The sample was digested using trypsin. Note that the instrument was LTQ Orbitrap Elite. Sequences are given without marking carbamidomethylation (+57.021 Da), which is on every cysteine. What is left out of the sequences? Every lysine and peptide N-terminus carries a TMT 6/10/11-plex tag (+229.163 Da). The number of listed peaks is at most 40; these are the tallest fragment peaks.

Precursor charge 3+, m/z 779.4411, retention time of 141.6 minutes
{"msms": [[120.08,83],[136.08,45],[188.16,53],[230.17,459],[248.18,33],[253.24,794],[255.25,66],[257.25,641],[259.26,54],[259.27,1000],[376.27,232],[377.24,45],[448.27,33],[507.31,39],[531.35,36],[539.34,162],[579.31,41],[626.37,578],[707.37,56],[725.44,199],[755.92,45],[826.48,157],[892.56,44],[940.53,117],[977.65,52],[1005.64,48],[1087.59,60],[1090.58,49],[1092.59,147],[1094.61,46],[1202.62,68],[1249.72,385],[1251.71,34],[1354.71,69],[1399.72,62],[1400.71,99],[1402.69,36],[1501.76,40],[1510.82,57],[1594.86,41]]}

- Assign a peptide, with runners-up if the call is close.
  TKFGIEDFNTVSYK, very strong

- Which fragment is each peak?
  - y1, 376.27
- y2, 539.34
- y3, 626.37
- y4, 725.44
- y5, 826.48
- y6, 940.53
- y7, 1087.59
- y8, 1202.62
- y11, 1501.76
- b4, 892.56
- b5, 1005.64
- b7, 1249.72
- b9, 1510.82
- b9 2+, 755.92
- b10-NH3, 1594.86
- a5, 977.65
- F immonium, 120.08
- Y immonium, 136.08
- intact tag, 230.17

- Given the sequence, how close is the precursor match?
  By calculation the m/z is 779.4417, which means an error of -0.8 ppm.

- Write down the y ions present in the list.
  y1, y2, y3, y4, y5, y6, y7, y8 and y11.

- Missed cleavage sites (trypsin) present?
  1 altogether: after K2.